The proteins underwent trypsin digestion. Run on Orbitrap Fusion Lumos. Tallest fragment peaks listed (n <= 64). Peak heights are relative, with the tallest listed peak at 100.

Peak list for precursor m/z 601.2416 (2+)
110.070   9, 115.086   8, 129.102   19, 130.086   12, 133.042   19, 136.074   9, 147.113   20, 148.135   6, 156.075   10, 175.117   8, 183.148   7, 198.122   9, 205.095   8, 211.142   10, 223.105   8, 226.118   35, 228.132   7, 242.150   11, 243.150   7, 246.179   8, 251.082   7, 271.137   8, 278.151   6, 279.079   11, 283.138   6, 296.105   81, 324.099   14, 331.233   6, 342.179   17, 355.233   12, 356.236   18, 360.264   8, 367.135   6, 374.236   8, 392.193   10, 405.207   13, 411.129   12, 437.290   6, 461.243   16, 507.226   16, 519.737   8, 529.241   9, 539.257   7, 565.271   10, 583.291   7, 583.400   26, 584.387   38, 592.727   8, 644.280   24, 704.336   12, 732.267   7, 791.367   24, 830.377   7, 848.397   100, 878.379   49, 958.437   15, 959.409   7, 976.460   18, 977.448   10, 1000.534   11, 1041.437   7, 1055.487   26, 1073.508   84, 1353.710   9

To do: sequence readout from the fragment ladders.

The precursor, m/z 601.2416 with charge state 2+, has neutral mass 1200.469 Da.

The y ladder begins at 19.018 (water plus a proton) and is read from the C-terminus:
y1 147.113: +128.095 = K
y2 278.151: +131.038 = M
y3 392.193: +114.042 = N
y4 507.226: +115.033 = D
y5 644.280: +137.054 = H
y7 878.379: +234.099 = a gap (could be A + Y, or F + S, or H + P, in either order)
y8 1041.437: +163.058 = Y
Intact peptide (MH+) less the final y ion: 160.04 = C(+57.02)

Stepping through the b ions from the N-terminus, beginning from a proton (1.007):
b2 324.099: +323.092 = a gap (could be C(+57.02) + Y, in either order)
b3 411.129: +87.030 = S

Across the two ladders, b 411.129 to the complement of y 644.280: 147.07 = F

The peptide matched here is C[Carbamidomethyl]YSFHDNMK; its mass is calculated as 1200.469 Da.

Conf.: very strong
Peak labels: a2 at 296.11, y7 at 878.38, y5 at 644.28, y1 at 147.11, a1 at 133.04, y1-18 at 129.10, y4 at 507.23, b2 at 324.10, b3 at 411.13, y1-17 at 130.09, y3 at 392.19, imm(H) at 110.07, imm(Y) at 136.07, precursor-17^2+ at 592.73, y8 at 1041.44, int(HDN) at 367.14, y2 at 278.15
Apparently also in the isolation window: GAPQGSGWAGASR, charge 2, m/z 601.29; its peaks: y1 at 175.12, b3 at 226.12, y5 at 461.24, y9 at 848.40, y11 at 1073.51